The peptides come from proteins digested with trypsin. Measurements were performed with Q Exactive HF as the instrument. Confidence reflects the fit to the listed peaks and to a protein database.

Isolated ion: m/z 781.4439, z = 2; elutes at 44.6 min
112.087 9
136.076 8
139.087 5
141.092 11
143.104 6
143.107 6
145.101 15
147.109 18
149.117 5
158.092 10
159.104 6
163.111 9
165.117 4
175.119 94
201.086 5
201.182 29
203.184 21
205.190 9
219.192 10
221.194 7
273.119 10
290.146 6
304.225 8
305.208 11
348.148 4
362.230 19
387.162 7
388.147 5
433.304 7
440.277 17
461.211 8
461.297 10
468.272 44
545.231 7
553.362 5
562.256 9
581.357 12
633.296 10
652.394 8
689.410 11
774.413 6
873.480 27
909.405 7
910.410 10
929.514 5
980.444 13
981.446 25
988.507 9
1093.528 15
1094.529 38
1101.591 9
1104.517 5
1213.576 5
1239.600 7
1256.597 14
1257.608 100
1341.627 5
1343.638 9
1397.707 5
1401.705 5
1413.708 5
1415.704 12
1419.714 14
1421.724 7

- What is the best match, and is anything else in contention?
  (itraq8)-GVIDVGNSLIDR
Match probability: 0.99

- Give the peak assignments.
  - 112.087: immonium R-NH3
- 158.092: y1-NH3
- 175.119: y1
- 273.119: y2-NH3
- 290.146: y2
- 433.304: a2
- 689.410: b4
- 774.413: y7
- 873.480: y8
- 988.507: y9
- 1101.591: y10
Likely also present: (itraq8)-YLAEFATGNDR, charge 2, m/z 780.90; its peaks: y4 461.211, y5 562.256, b2 581.357, y6 633.296, b3 652.394, y8 909.405, y9 980.444, y10 1093.528